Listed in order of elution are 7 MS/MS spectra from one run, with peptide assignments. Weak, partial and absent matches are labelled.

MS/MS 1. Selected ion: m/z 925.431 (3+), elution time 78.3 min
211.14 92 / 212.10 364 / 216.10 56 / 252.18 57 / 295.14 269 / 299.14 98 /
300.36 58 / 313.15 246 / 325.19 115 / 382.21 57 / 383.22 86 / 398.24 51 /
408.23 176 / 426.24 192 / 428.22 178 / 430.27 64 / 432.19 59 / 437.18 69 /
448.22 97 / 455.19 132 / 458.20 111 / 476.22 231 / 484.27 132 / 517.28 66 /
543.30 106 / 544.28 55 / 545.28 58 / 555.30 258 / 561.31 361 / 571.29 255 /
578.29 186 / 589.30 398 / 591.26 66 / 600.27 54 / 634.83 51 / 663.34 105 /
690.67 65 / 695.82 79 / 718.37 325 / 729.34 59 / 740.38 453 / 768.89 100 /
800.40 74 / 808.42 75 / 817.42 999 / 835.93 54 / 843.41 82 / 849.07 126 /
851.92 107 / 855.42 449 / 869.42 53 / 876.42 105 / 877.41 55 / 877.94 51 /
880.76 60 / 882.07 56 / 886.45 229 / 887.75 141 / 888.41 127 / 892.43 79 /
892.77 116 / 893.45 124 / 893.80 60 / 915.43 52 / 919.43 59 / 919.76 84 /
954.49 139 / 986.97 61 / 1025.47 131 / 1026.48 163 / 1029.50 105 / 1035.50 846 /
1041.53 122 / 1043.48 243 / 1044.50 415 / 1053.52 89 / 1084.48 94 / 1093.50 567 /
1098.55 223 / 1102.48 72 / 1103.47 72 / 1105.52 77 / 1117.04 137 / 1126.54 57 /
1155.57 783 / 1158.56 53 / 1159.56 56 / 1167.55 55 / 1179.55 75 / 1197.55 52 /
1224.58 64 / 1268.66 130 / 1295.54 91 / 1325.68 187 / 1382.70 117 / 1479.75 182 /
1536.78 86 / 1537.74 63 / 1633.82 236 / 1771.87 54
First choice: LPNTYPNSSS[+79.9663]PGPGGLGGSVHYATMAR[+6.0201] [0.90]; alternatively LPNTYPNS[+79.9663]SSPGPGGLGGSVHYATMAR[+6.0201] [0.05]
Too few site-determining ions to place the modification firmly.
Matched intensity: 68%
Source protein: Dedicator of cytokinesis protein 7 (DOCK7, Q96N67)
Fragment annotation, taking the likeliest candidate: 817.42 = y17^2 | 1155.57 = y11 | 1093.50 = y22^2 | 740.38 = y15^2 | 855.42 = y7 | 1044.50 = y22-H3PO4^2 | 589.30 = b5 | 212.10 = internal PN | 561.31 = a5 | 718.37 = y6 | 295.14 = internal PNT-H2O | 555.30 = y5 | 571.29 = b5-H2O | 313.15 = internal PNT | 1043.48 = b10-H3PO4 | 1633.82 = y17 | 476.22 = internal PNTY | 1098.55 = y10 | 426.24 = b4 | 1325.68 = y13 | 578.29 = y11^2 | 1479.75 = y15 | 428.22 = y7^2 | 408.23 = b4-H2O | 954.49 = y8 | 484.27 = y4 | 1268.66 = y12 | 1041.53 = y9 | 1382.70 = y14 | 892.77 = prec-H3PO4^3 | 325.19 = b3 | 851.92 = y18-H3PO4^2 | 663.34 = y13^2 | 768.89 = y16^2 | 299.14 = internal PNS | 1084.48 = y22-H2O^2 | 211.14 = b2 | 1295.54 = b12 | 1536.78 = y16 | 383.22 = y3 | 919.76 = prec-NH3^3 | 800.40 = b7 | 919.43 = prec-H2O^3 | 382.21 = internal PGGLG | 252.18 = y2 | 216.10 = internal NT | 869.42 = b8-H2O | 1197.55 = b12-H3PO4 | 398.24 = a4 | 634.83 = y12^2

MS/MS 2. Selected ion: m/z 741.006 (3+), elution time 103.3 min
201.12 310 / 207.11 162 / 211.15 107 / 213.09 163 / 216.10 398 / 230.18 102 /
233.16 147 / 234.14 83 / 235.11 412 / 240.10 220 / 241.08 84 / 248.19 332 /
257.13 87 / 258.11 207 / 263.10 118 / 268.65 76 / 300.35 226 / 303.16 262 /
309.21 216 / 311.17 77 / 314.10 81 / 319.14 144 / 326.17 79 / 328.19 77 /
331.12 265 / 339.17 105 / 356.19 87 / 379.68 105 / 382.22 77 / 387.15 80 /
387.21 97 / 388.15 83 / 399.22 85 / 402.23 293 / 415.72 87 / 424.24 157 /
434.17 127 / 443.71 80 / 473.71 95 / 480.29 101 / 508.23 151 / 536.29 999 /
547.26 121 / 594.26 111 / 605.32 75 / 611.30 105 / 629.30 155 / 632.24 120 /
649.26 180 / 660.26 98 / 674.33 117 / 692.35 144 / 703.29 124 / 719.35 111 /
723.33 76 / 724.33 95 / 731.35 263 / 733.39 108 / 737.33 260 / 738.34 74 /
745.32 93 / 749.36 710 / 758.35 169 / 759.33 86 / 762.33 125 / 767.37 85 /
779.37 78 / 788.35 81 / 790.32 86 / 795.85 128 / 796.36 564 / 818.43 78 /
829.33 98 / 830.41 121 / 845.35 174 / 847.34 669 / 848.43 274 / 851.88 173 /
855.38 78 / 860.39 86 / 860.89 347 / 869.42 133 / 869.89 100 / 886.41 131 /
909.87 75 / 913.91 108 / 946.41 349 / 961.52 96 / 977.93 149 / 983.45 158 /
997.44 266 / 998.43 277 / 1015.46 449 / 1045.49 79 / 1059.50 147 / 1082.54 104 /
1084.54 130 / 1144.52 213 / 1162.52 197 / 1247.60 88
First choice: QQVSWEQEFLVGSS[+79.9663]PGGSGR[+6.0201] [0.99]
Matched intensity: 41%
Source protein: Spindlin interactor and repressor of chromatin-binding protein (SPINDOC, Q9BUA3)
Fragment annotation: 536.29 = y6 | 749.36 = y9-H3PO4 | 847.34 = y9 | 1015.46 = b8 | 946.41 = y10 | 998.43 = b8-NH3 | 848.43 = y10-H3PO4 | 997.44 = b8-H2O | 303.16 = y7-H3PO4^2 | 240.10 = b2-NH3 | 1144.52 = b9-H2O | 258.11 = internal EQ | 1162.52 = b9 | 758.35 = b6 | 629.30 = b5 | 1059.50 = y11 | 692.35 = y8-H3PO4 | 886.41 = b7 | 703.29 = y7 | 339.17 = b3-NH3 | 611.30 = b5-H2O | 829.33 = y9-H2O | 961.52 = y11-H3PO4 | 473.71 = y10^2 | 257.13 = b2 | 356.19 = b3 | 790.32 = y8 | 788.35 = y15-NH3^2 | 387.15 = y8-NH3^2 | 382.22 = y4 | 268.65 = y6^2 | 723.33 = y14-H2O^2

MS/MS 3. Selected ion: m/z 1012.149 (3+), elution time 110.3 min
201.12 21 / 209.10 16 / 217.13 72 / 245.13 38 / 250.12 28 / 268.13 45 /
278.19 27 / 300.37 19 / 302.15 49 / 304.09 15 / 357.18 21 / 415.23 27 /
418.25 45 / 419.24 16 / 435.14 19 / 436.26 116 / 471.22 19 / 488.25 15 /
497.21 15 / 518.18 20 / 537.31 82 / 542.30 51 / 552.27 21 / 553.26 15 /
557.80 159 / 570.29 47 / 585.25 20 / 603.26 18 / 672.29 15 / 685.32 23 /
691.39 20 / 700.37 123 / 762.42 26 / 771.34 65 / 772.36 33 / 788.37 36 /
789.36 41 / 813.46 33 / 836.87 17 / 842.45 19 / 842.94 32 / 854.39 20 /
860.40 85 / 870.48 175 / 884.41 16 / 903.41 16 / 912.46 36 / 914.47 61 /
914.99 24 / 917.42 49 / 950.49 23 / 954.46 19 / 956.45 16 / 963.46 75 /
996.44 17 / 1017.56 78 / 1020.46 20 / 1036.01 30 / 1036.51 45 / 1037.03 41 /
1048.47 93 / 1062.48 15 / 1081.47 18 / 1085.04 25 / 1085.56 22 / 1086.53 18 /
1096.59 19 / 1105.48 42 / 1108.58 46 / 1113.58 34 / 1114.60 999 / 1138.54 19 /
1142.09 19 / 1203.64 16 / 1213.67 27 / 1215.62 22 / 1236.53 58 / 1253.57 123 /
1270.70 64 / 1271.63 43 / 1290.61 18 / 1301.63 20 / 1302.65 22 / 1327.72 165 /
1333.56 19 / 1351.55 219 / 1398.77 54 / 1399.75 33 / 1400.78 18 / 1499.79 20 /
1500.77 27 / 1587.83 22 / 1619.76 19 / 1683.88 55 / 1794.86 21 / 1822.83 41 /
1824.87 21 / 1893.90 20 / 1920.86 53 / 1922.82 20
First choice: SR[+6.0201]S[+79.9663]VSSVAGMGMDPSTAGGVPFGLYTPASR[+6.0201] [0.85]; alternatively S[+79.9663]R[+6.0201]SVSSVAGMGMDPSTAGGVPFGLYTPASR[+6.0201] [0.10]
Too few site-determining ions to place the modification firmly.
Matched intensity: 71%
Source protein: E3 ubiquitin-protein ligase ZNRF1 (ZNRF1, Q8ND25)
Fragment annotation, taking the likeliest candidate: 1114.60 = y10 | 1351.55 = b13 | 870.48 = y8 | 1327.72 = y13 | 557.80 = y10^2 | 700.37 = y6 | 1253.57 = b13-H3PO4 | 436.26 = y4 | 1048.47 = b10 | 860.40 = b8 | 537.31 = y5 | 1017.56 = y9 | 217.13 = internal PF-CO | 771.34 = b7-H2O | 1270.70 = y12 | 1236.53 = b12 | 1683.88 = y17 | 1398.77 = y14 | 1920.86 = b20 | 917.42 = b9 | 302.15 = internal PFG | 418.25 = b4-H3PO4 | 1105.48 = b11 | 789.36 = b7 | 1822.83 = b20-H3PO4 | 245.13 = internal PF | 813.46 = y7 | 842.94 = y17^2 M+1 | 415.23 = internal PFGL | 1213.67 = y11 | 762.42 = b8-H3PO4 | 950.49 = b10-H3PO4 | 357.18 = internal PSTA | 1499.79 = y15 | 585.25 = b5-H2O | 691.39 = b7-H3PO4 | 1020.46 = a10 | 1138.54 = b12-H3PO4 | 842.45 = y17^2 | 1096.59 = y10-H2O | 435.14 = internal MGMD | 1333.56 = b13-H2O | 603.26 = b5 | 419.24 = y4-NH3 | 1062.48 = b23-H3PO4^2 | 672.29 = b6-H2O

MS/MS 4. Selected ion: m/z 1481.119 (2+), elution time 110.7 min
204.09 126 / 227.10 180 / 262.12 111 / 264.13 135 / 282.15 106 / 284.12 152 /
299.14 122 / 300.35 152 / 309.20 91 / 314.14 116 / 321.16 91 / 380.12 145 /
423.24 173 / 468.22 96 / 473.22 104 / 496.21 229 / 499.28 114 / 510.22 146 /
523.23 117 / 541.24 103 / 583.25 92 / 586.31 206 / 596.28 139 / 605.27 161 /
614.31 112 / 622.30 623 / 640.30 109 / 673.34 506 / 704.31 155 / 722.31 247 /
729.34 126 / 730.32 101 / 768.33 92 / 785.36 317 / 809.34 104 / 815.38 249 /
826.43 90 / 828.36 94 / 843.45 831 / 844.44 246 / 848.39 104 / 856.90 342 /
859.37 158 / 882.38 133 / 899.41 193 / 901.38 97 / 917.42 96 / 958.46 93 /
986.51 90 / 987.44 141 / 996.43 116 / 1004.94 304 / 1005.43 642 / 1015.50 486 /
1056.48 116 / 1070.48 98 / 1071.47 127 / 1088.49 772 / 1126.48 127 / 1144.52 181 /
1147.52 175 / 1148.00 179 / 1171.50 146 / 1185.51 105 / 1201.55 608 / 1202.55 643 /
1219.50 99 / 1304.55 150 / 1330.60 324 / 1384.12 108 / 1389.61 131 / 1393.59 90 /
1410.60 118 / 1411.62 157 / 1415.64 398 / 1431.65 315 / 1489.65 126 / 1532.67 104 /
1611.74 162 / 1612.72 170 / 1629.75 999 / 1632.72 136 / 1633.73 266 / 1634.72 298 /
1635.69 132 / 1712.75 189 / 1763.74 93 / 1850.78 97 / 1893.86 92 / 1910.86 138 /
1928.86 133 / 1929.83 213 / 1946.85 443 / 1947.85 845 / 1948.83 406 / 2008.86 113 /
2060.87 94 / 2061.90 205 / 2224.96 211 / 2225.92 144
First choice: T[+79.9663]SQQNVYNPSEGSTWNPFDDDNFSK[+4.0251] [0.75]; alternatively TS[+79.9663]QQNVYNPSEGSTWNPFDDDNFSK[+4.0251] [0.25]
Too few site-determining ions to place the modification firmly.
Source protein: AP2-associated protein kinase 1 (AAK1, Q2M2I8)
Fragment annotation, taking the likeliest candidate: 1947.85 = y17 M+1 | 1088.49 = y9 | 1202.55 = y10 | 1946.85 = y17 | 1634.72 = y14 M+1 | 1633.73 = y14 | 1929.83 = y17-NH3 | 1928.86 = y17-H2O | 1071.47 = y9-NH3 | 729.34 = y6 | 1489.65 = y12 | 299.14 = b3-H3PO4 | 499.28 = y4 | 614.31 = y5 | 640.30 = b6-H3PO4 | 1185.51 = y10-NH3 | 541.24 = b5-H3PO4 | 1070.48 = y9-H2O | 917.42 = b8-H3PO4 | 2060.87 = y18

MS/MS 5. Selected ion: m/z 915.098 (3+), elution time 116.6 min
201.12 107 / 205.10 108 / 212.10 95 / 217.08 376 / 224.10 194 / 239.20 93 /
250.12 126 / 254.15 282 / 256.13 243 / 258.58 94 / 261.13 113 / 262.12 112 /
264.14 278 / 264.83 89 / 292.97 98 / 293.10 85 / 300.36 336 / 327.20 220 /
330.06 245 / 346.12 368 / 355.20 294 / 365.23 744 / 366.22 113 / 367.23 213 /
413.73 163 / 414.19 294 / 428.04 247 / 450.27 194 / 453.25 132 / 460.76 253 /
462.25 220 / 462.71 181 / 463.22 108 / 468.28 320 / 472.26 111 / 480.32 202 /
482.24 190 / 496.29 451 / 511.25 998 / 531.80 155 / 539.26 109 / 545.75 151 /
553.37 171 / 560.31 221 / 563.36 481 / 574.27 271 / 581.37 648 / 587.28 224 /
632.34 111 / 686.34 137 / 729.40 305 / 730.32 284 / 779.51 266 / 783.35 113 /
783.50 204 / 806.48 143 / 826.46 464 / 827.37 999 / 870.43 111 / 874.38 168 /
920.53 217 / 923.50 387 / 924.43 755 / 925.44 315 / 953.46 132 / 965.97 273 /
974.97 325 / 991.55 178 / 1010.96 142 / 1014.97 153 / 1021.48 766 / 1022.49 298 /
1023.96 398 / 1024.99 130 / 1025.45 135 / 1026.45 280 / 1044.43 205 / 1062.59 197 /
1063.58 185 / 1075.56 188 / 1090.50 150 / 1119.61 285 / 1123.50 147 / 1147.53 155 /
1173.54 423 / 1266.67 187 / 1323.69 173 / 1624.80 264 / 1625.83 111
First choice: TPGVLLPGAGGAAGFGMTS[+79.9663]PPPPTS[+79.9663]PSR[+6.0201] [0.90]; alternatively TPGVLLPGAGGAAGFGMTS[+79.9663]PPPPT[+79.9663]SPSR[+6.0201] [0.05]
Too few site-determining ions to place the modification firmly.
Matched intensity: 53%
Fragment annotation, taking the likeliest candidate: 827.37 = y7 | 511.25 = y9^2 | 1021.48 = y9 | 924.43 = y8 | 365.23 = y3 | 581.37 = b6 | 563.36 = b6-H2O | 826.46 = y8-H3PO4 | 923.50 = y9-H3PO4 | 468.28 = b5 | 729.40 = y7-H3PO4 | 414.19 = y7^2 | 355.20 = b4 | 1119.61 = b14 | 730.32 = y6 | 254.15 = internal PGV | 1624.80 = b19-H3PO4 | 256.13 = b3 | 462.25 = y9-H3PO4^2 | 327.20 = a4 | 920.53 = b11 | 367.23 = internal PGVL | 1062.59 = b13 | 450.27 = b5-H2O | 1266.67 = b15 | 462.71 = y8^2 | 991.55 = b12 | 1323.69 = b16 | 553.37 = a6 | 413.73 = y8-H3PO4^2 | 545.75 = y10-H3PO4^2 | 1090.50 = y10-H3PO4 | 806.48 = b9 | 262.12 = internal GFG | 632.34 = y6-H3PO4

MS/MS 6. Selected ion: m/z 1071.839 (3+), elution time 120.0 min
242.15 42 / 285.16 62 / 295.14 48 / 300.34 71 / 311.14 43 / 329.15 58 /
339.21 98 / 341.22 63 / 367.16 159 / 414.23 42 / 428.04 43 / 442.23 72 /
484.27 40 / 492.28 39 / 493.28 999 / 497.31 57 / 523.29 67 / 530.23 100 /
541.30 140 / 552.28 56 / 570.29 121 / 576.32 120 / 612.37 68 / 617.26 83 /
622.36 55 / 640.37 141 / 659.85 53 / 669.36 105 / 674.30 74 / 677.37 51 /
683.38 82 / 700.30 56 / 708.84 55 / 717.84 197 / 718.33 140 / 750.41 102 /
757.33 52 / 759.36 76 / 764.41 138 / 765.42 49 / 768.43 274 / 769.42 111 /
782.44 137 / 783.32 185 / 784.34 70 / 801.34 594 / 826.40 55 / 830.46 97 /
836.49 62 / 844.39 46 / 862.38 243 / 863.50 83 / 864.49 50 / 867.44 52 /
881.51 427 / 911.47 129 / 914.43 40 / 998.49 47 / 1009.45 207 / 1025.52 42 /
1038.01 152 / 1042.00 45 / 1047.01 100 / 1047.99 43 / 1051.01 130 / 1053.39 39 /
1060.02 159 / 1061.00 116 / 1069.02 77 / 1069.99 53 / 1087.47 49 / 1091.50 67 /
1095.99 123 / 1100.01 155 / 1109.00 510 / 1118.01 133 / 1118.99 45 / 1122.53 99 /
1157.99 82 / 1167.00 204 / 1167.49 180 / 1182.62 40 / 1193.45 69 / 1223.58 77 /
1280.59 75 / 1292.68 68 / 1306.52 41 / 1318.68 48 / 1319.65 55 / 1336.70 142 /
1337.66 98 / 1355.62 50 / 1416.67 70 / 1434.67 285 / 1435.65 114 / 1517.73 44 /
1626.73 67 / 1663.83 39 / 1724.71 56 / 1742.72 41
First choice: VVLGDGVQLPPGDYSTT[+79.9663]PGGTLFSTT[+79.9663]PGGTR[+6.0201] [0.85]; alternatively VVLGDGVQLPPGDYS[+79.9663]TTPGGTLFSTT[+79.9663]PGGTR[+6.0201] [0.10]
Too few site-determining ions to place the modification firmly.
Matched intensity: 50%
Source protein: Eukaryotic translation initiation factor 4E-binding protein 1 (EIF4EBP1, Q13541)
Fragment annotation, taking the likeliest candidate: 493.28 = y5 | 881.51 = b9 | 1434.67 = y14 | 768.43 = b8 | 862.38 = y8 | 1009.45 = y9 | 1167.00 = y22^2 | 717.84 = y14^2 | 367.16 = internal PPGD | 1336.70 = y14-H3PO4 | 640.37 = b7 | 541.30 = b6 | 764.41 = y8-H3PO4 | 1118.01 = y22-H3PO4^2 | 911.47 = y9-H3PO4 | 576.32 = y6-H3PO4 | 750.41 = b8-H2O | 530.23 = internal PPGDY | 1122.53 = y10 | 339.21 = y3 | 617.26 = internal PPGDYS | 863.50 = b9-H2O | 1157.99 = y22-H2O^2 | 1223.58 = y11 | 759.36 = y15-H3PO4^2 | 1280.59 = y12 | 674.30 = y6 | 1416.67 = y14-H2O | 612.37 = a7 | 523.29 = b6-H2O | 341.22 = internal VQL | 285.16 = internal GVQ | 329.15 = internal GDGV | 708.84 = y14-H2O^2 | 622.36 = b7-H2O | 757.33 = y7-H2O | 677.37 = y7-H3PO4 | 242.15 = internal QL | 1182.62 = y12-H3PO4 | 484.27 = b5

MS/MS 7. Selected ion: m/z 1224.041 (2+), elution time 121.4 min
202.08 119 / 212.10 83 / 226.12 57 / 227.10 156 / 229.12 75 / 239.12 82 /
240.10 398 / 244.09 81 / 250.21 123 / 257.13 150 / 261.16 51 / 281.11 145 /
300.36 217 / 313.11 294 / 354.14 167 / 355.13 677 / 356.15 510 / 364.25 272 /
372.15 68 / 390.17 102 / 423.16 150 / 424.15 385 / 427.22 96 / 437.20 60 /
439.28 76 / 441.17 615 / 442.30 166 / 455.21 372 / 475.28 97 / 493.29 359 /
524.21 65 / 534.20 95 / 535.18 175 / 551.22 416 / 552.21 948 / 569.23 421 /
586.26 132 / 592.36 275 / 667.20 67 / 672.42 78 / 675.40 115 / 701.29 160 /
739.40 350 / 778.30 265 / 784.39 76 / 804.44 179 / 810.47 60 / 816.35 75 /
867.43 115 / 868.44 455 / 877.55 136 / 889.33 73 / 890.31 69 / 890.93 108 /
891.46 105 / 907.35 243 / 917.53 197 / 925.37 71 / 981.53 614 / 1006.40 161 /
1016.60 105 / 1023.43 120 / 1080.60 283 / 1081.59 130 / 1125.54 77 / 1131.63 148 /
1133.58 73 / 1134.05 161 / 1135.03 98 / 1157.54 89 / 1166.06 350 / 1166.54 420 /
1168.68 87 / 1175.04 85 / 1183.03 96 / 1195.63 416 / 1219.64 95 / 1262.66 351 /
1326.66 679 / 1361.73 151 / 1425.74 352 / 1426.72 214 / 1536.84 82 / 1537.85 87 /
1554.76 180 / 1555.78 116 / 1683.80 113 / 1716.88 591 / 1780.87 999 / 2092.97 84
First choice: QQDS[+79.9663]QPEEVMDVLEM[+15.9949]VENVK[+4.0251] [0.99]
Matched intensity: 63%
Source protein: Pinin (PNN, Q9H307)
Fragment annotation: 1780.87 = y15 | 1326.66 = y11 | 355.13 = b3-NH3 | 441.17 = b4-H3PO4 | 981.53 = y8 | 1716.88 = y15-CH4SO | 356.15 = internal PEE | 868.44 = y7 | 569.23 = b5-H3PO4 | 1195.63 = y10 | 240.10 = b2-NH3 | 455.21 = internal PEEV | 493.29 = y4 | 1425.74 = y12 | 1262.66 = y11-CH4SO | 739.40 = y6 | 1080.60 = y9 | 592.36 = y5 | 364.25 = y3 | 917.53 = y8-CH4SO | 1554.76 = y13 | 804.44 = y7-CH4SO | 354.14 = b3-H2O | 701.29 = internal PEEVMD | 227.10 = internal PE | 1361.73 = y12-CH4SO | 257.13 = b2 | 1131.63 = y10-CH4SO | 586.26 = internal PEEVM | 250.21 = y2 | 1023.43 = b9-H3PO4 | 675.40 = y6-CH4SO | 1683.80 = y14 | 890.93 = y15^2 | 1016.60 = y9-CH4SO | 390.17 = internal LEM[+15.9949] | 475.28 = y4-H2O | 1175.04 = prec-H3PO4^2 | 2092.97 = y18-H3PO4 | 239.12 = b2-H2O | 244.09 = internal QD | 229.12 = internal EV | 372.15 = b3 | 667.20 = b5 | 226.12 = internal QP

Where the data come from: The sample was sourced from Homo sapiens. Recorded for this sample: strain: Jurkat (CD22BBz CAR clone) co-incubated with NALM6; material: cells; time: 15 min co-incubation; extract: phosphopeptides (TiO2 and Fe-NTA enrichment); fraction: high pH fraction 11. Digestion enzyme: trypsin. How were the spectra acquired? On Q Exactive HF-X, using HCD.